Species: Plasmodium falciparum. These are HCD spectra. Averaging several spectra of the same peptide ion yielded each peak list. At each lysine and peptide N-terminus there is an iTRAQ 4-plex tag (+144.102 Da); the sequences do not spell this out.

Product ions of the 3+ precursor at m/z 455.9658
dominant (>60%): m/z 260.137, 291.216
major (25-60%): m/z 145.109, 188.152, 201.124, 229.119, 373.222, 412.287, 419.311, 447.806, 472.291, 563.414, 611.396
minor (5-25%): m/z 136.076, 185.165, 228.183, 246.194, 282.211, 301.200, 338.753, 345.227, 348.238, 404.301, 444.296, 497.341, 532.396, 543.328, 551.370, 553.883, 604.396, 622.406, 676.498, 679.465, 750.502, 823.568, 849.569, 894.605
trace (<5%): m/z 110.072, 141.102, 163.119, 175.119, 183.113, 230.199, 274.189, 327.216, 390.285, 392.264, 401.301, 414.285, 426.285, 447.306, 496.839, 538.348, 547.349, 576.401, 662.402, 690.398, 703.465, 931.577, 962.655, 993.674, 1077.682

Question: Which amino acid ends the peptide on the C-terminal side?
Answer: Lysine, K.

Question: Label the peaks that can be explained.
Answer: whole tag at 145.109 | b1 at 260.137 | y1-NH3 at 274.189 | y2++ at 282.211 | y1 at 291.216 | y3++ at 338.753 | a2 at 345.227 | b2 at 373.222 | y4++ at 412.287 | a3 at 444.296 | y5++ at 447.806 | b3 at 472.291 | y6++ at 497.341 | b7++ at 538.348 | b4 at 543.328 | y7++ at 553.883 | y2 at 563.414 | AFLK internal at 604.396 | a5 at 662.402 | y3 at 676.498 | b5 at 690.398 | y4 at 823.568 | y5 at 894.605 | y6 at 993.674

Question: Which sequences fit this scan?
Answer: DLVAFLKK
ID confidence: confident

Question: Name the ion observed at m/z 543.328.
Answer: The peak at m/z 543.328 belongs to b4, i.e. the first 4 residues (DLVA), charge 1+.

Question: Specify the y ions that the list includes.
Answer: y1, y2, y3, y4, y5, y6 and y7.

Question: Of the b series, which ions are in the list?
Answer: b1, b2, b3, b4, b5 and b7.